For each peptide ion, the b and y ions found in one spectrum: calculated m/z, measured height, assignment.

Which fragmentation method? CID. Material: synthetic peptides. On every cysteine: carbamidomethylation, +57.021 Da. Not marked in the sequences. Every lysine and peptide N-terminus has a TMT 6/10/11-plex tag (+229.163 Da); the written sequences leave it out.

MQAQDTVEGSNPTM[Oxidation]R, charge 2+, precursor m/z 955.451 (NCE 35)
  361.211;90 b1
  489.269;150 b2
  503.735;20 y9^2
  520.255;60 y4
  560.306;100 b3
  634.298;40 y5
  688.365;130 b4
  721.330;40 y6
  775.349;10 y14^2
  778.351;260 y7
  803.392;1000 b5
  904.440;120 b6
  907.394;110 y8
  1003.508;160 b7
  1006.462;30 y9
  1107.510;420 y10
  1132.551;490 b8
  1189.572;60 b9
  1222.537;70 y11
  1276.604;90 b10
  1350.595;50 y12
  1390.647;240 b11
  1421.633;70 y13
  1549.691;30 y14
  1588.747;20 b13
  1735.783;30 b14

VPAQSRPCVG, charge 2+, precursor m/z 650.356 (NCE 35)
  329.239;300 b1
  432.191;40 y4
  434.764;70 b6^2
  486.240;20 y9^2
  497.328;10 b3
  563.305;20 b8^2
  612.840;50 b9^2
  625.387;30 b4
  675.324;20 y6
  712.419;10 b5
  803.383;20 y7
  868.520;30 b6
  874.420;20 y8
  971.473;1000 y9

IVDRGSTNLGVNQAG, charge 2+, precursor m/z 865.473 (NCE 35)
  343.254;151 b1
  389.178;35 y4
  442.323;256 b2
  479.780;23 b7^2
  488.246;23 y5
  536.801;93 b8^2
  545.268;70 y6
  557.350;884 b3
  587.302;47 y12^2
  593.343;70 b9^2
  621.854;151 b10^2
  644.816;35 y13^2
  658.352;81 y7
  671.388;221 b11^2
  694.350;58 y14^2
  713.451;174 b4
  728.409;291 b12^2
  770.472;151 b5
  772.395;198 y8
  792.439;1000 b13^2
  827.957;814 b14^2
  873.442;12 y9
  958.552;23 b7
  960.474;23 y10
  1017.496;12 y11
  1072.595;81 b8
  1173.597;896 y12
  1185.679;93 b9
  1242.700;70 b10
  1288.624;326 y13
  1341.769;140 b11
  1387.692;186 y14
  1455.812;47 b12